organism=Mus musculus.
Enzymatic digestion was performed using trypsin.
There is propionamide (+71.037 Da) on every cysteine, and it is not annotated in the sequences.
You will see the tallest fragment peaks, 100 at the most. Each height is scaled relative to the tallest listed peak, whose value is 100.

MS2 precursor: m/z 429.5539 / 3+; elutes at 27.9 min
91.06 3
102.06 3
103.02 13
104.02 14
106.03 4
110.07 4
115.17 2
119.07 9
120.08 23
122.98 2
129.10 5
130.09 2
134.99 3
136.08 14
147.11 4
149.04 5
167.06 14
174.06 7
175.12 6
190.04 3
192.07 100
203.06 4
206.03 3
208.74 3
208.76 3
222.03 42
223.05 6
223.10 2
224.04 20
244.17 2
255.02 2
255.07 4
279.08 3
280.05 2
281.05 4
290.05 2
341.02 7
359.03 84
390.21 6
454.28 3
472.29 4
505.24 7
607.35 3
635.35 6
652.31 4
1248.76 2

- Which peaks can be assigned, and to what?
  y1 +R 175.12
y3 +SQ 390.21
y4 +D 505.24
y5 +F 652.31
b4 472.29
b5 +Y 635.35
b4-H2O 454.28
a5 607.35
immonium F 120.08
immonium Y 136.08

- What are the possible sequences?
  RTITYFDSQR (very high, 99%)

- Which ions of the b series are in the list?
  b4 and b5.

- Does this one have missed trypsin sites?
  Uncut after R1; total 1.

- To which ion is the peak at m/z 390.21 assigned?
  Ion y3 is the peak at m/z 390.21: the last 3 residues (SQR), charge 1+.

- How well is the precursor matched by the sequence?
  Referenced to the computed m/z of 429.5544, the error is -1.3 ppm.